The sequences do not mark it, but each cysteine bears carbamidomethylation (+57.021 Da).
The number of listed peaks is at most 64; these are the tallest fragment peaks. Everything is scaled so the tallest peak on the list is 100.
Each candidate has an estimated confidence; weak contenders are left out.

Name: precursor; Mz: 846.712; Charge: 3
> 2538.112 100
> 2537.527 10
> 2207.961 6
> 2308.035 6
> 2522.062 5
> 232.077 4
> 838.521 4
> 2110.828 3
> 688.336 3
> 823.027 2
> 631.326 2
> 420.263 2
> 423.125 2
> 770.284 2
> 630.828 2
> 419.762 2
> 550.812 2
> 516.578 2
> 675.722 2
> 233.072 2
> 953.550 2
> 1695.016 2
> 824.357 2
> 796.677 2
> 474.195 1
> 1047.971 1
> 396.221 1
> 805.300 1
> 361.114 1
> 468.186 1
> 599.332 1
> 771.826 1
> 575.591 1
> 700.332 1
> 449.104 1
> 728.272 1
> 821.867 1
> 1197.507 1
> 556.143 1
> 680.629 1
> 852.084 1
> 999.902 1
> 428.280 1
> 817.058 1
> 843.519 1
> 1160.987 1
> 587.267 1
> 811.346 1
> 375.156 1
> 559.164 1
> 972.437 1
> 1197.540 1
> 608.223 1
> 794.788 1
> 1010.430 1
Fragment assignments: 428.280 is y_4, 838.521 is y_8, 419.762 is y_8++, 953.550 is y_9, 550.812 is y_10++, 630.828 is y_11++, 688.336 is y_12++, 2207.961 is y_19, 823.027 is y_21+++, 232.077 is b_2, 805.300 is b_7, 2110.828 is b_18, 2538.112 is parent, 631.326 is y_11++ 13C
Possible sequences:
1) ACVNCEADKDDCFDPAKNPALK (0.90)
Monoisotopic mass: 2537.0985 Da | Explained intensity: 65% | Bonds covered: 10 of 21 | From protein: Vitamin B12-dependent ribonucleotide reductase (BruAb1_1048, Q57D87) | Residues: 327-348 | Organism: Brucella abortus | Residues whose order the peaks leave open: N4-A7, D8-D10, P15-N18, P19-K22

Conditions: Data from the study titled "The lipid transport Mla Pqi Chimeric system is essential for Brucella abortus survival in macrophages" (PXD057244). Species of origin: Brucella abortus. Sample details: material: cell lysate; extract: Strep-tag affinity pull-down of MpcA (MagStrep XT beads). Protease for the digest: trypsin. Note that the instrument was timsTOF Pro.